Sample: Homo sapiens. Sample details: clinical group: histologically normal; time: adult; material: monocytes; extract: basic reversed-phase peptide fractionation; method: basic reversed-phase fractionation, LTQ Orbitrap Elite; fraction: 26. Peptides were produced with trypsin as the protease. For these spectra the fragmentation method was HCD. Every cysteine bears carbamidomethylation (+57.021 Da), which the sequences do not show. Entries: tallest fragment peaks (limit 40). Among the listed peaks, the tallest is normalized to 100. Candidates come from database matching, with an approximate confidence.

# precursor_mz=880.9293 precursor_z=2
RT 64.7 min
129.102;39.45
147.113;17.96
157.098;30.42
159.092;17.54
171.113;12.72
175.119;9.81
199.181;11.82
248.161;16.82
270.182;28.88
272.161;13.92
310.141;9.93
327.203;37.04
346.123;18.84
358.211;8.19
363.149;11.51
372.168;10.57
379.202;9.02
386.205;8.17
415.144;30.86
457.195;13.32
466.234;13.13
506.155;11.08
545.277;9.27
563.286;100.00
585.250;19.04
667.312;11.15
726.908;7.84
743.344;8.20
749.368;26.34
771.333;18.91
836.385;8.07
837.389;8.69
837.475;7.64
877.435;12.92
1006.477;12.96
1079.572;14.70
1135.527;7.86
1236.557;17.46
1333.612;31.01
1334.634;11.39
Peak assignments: 129.102: a1; 147.113: y1; 157.098: b1; 159.092: W immonium; 171.113: int. LG; 248.161: y2; 270.182: b2; 272.161: int. LGT; 327.203: b3; 379.202: y3; 457.195: int. PTEE; 466.234: y4; 545.277: y5-H2O; 563.286: y5; 585.250: int. PTEEQ; 667.312: y11 2+; 749.368: y6; 771.333: int. PTEEQW; 877.435: y7; 1006.477: y8; 1236.557: y10; 1333.612: y11
Candidate sequences: {"[+43.0058]-LLGTPTEEQWPSMTK": "99%"}
Modified residues: carbamylation on the N-terminus
Calculated mass: 1759.8451 Da
Bonds covered: 13 of 14
Protein: Cyclin-dependent kinase 5 (CDK5, Q00535)
Organism: Homo sapiens
Measured neutral mass: 1759.844 Da